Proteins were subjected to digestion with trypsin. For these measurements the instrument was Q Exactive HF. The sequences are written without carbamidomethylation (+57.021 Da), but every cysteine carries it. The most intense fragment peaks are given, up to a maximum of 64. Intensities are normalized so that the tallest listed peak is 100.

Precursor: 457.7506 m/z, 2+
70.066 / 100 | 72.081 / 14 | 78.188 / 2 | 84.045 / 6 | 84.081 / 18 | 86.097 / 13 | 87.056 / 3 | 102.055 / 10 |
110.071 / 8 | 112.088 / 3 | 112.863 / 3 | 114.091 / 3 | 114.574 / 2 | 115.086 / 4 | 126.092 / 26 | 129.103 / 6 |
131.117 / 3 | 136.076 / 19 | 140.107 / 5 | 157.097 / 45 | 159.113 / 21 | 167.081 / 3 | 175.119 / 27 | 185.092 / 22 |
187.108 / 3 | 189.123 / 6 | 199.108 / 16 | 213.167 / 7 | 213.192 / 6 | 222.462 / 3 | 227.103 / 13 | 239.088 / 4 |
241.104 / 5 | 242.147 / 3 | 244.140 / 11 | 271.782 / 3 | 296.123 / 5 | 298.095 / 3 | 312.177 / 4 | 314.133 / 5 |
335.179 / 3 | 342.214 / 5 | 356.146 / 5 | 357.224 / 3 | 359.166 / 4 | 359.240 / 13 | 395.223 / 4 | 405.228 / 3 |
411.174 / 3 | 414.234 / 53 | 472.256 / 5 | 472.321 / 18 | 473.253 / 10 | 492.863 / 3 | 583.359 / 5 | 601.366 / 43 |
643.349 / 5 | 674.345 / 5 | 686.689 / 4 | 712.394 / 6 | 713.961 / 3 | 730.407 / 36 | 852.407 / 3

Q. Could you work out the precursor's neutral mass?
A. Mass (neutral) 913.487 Da, computed as (m/z − 1.00728) × 2.

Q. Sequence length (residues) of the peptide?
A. The peptide is 7 residues long.

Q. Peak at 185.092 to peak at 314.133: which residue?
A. Gap: 129.041 | Match: glutamate (E) | Residue mass: 129.043

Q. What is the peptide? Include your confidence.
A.
  SPEEIK[Propionyl]R - 0.90

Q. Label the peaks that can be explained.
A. 70.066: imm(P); 84.045: imm(E-H2O); 86.097: imm(L/I); 102.055: imm(E); 112.088: imm(R-NH3); 157.097: a2+; 167.081: b2-H2O+; 175.119: y1+; 185.092: b2+; 199.108: PE-CO internal; 227.103: PE internal; 296.123: b3-H2O+; 314.133: b3+; 342.214: y2-NH3+; 356.146: PEE internal; 359.240: y2+; 405.228: y6-H2O++; 414.234: y6++; 472.321: y3+; 583.359: y4-H2O+; 601.366: y4+; 712.394: y5-H2O+; 730.407: y5+

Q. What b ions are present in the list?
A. b2 and b3.